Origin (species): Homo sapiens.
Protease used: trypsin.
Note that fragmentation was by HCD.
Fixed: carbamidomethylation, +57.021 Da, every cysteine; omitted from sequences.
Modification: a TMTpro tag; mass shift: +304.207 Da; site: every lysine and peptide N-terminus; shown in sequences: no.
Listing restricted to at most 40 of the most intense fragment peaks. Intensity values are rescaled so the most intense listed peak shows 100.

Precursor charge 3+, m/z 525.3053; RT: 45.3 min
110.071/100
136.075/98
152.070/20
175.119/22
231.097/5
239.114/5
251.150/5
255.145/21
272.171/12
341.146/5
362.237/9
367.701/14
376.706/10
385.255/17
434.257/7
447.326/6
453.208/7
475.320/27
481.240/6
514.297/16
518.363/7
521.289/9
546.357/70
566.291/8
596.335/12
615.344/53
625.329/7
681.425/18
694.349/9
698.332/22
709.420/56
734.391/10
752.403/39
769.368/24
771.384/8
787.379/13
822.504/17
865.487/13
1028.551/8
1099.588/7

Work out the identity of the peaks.
175.119	y1 +R
272.171	y2 +P
385.255	y3 +L
514.297	y4 +E
615.344	y5 +T
752.403	y6 +H
376.706	y6²⁺
865.487	y7 +L
1028.551	y8 +Y
1099.588	y9 +A
362.237	b1 +G
475.320	b2 +L
546.357	b3 +A
709.420	b4 +Y
822.504	b5 +L
255.145	y2-NH3
734.391	y6-H2O
367.701	y6-H2O²⁺
447.326	a2
518.363	a3
681.425	a4
231.097	int(TE)
239.114	int(HT)
251.150	int(LH)
481.240	int(LHTE)
110.071	H immonium
136.075	Y immonium

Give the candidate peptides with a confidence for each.
GLAYLHTELPR
Reliability: almost certain, 99%

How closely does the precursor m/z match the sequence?
Calc. m/z 525.3056, error -0.5 ppm.